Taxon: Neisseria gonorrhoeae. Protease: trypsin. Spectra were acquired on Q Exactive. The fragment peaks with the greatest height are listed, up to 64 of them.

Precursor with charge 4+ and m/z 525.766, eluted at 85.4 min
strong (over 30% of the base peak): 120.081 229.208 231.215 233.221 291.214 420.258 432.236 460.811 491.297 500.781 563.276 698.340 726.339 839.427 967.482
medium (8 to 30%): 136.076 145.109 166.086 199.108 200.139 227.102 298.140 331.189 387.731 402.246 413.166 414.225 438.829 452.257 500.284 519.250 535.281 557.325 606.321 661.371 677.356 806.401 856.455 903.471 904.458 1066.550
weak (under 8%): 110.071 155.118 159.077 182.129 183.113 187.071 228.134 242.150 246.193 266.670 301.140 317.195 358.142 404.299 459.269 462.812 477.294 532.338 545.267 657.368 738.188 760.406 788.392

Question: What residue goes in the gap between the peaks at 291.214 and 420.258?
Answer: For a gap of 129.044, the match is glutamate (E), with residue mass 129.043.

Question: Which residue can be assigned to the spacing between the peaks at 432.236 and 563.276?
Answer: The separation is 131.040, consistent with methionine (M) at residue mass 131.040.

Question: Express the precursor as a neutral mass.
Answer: 2099.035 Da, from (m/z − 1.00728) × 4.

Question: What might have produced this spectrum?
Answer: [+144.1021]-WTMYIQVMPEADAEK[+144.1021]
Confidence: 0.99

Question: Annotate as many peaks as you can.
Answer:
* 726.339 = b4
* 291.214 = y1
* 563.276 = b3
* 491.297 = y3
* 420.258 = y2
* 839.427 = b5
* 967.482 = b6
* 432.236 = b2
* 698.340 = a4
* 136.076 = imm. Y
* 227.102 = int PE
* 331.189 = b1
* 677.356 = y5
* 199.108 = int PE-CO
* 402.246 = y2-H2O
* 145.109 = whole tag
* 413.166 = int PEAD
* 535.281 = a3
* 606.321 = y4
* 298.140 = int PEA
* 200.139 = int QV-CO
* 414.225 = b2-H2O
* 1066.550 = b7
* 806.401 = y6
* 187.071 = int AD
* 545.267 = b3-H2O
* 358.142 = int MPE
* 159.077 = int AD-CO
* 242.150 = int IQ
* 788.392 = y6-H2O
* 228.134 = int QV

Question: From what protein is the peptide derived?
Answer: Catalase (NGO_1767, Q5F601), residues 261 to 275.

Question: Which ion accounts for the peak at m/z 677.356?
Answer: The ion y5 accounts for m/z 677.356: the last 5 residues (ADAEK), charge 1+.